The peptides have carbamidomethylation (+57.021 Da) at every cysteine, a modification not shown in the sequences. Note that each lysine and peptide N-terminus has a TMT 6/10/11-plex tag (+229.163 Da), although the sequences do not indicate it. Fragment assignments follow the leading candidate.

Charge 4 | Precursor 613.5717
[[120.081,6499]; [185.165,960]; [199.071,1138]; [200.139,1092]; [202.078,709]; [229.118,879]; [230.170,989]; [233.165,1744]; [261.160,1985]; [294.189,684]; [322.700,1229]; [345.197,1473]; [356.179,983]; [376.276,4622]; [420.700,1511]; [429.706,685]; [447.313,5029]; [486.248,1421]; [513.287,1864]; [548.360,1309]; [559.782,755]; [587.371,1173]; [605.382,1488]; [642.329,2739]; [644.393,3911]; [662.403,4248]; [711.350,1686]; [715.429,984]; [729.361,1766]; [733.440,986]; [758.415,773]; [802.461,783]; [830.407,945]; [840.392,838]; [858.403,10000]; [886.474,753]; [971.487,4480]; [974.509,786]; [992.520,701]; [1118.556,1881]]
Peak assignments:
- 376.276: y1
- 447.313: y2
- 548.360: y3
- 605.382: y4
- 662.403: y5
- 733.440: y6
- 992.520: y9
- 345.197: b1
- 513.287: b3
- 642.329: b4
- 729.361: b5
- 858.403: b6
- 971.487: b7
- 1118.556: b8
- 587.371: y4-H2O
- 294.189: y4-H2O++
- 644.393: y5-H2O
- 322.700: y5-H2O++
- 715.429: y6-H2O
- 802.461: y7-H2O
- 974.509: y9-H2O
- 711.350: b5-H2O
- 840.392: b6-H2O
- 830.407: a6
- 229.118: int. VE
- 233.165: int. IF-CO
- 261.160: int. IF
- 120.081: imm F
- 230.170: intact tag
Candidate sequences:
- DPAESEIFLVEGDSAGGTAK, probability 50%
- DPAESELFLVEGDSAGGTAK, probability 50%
The sequence fits with Ile and with Leu.
Observed mass: 2450.258 Da

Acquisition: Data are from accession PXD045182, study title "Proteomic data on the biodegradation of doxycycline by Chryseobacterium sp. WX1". The sample comes from Chryseobacterium sp. P567. Conditions of this sample: strain: WX1; material: cells; time: 24 h; medium: doxycycline degradation medium. The protease used was trypsin. Instrument used: Orbitrap Exploris 480. Fragmentation used: HCD.